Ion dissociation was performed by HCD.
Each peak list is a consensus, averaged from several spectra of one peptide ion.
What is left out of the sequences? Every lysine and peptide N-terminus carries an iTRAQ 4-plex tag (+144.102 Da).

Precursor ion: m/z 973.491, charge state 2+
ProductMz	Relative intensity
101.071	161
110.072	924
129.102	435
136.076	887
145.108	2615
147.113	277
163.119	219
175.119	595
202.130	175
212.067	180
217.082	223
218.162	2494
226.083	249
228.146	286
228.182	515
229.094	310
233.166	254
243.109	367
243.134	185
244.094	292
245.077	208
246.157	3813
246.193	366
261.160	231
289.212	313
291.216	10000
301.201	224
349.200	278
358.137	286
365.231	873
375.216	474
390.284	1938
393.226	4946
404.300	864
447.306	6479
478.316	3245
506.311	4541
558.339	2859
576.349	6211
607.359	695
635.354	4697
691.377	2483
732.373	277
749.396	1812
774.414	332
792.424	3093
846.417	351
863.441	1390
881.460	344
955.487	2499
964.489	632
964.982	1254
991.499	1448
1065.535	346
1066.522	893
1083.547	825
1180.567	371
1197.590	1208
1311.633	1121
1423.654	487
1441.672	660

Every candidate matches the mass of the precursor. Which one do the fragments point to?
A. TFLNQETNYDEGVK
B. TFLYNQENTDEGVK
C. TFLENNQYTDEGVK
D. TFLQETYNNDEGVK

Candidate C.

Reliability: confident, 99%
Annotation: y1 291.216 | y2 390.284 | y3 447.306 | y4 576.349 | y5 691.377 | y6 792.424 | y7 955.487 | y8 1083.547 | y9 1197.590 | y10 1311.633 | b1 246.157 | b2 393.226 | b3 506.311 | b4 635.354 | b5 749.396 | b6 863.441 | b7 991.499 | y4-18 558.339 | y6-18 774.414 | y8-18 1065.535 | y8-17 1066.522 | y9-17 1180.567 | y11-17 1423.654 | b2-18 375.216 | b5-17 732.373 | b6-17 846.417 | a1 218.162 | a2 365.231 | a3 478.316 | a4 607.359 | p-18^2 964.489 | p-17^2 964.982 | internal TD 217.082 | internal EN-18 226.083 | internal NN 229.094 | internal FL-28 233.166 | internal NQ 243.109 | internal LE 243.134 | internal EN 244.094 | internal DE 245.077 | internal FL 261.160 | internal ENN 358.137 | immonium Q 101.071 | immonium Y 136.076 | tag ion 145.108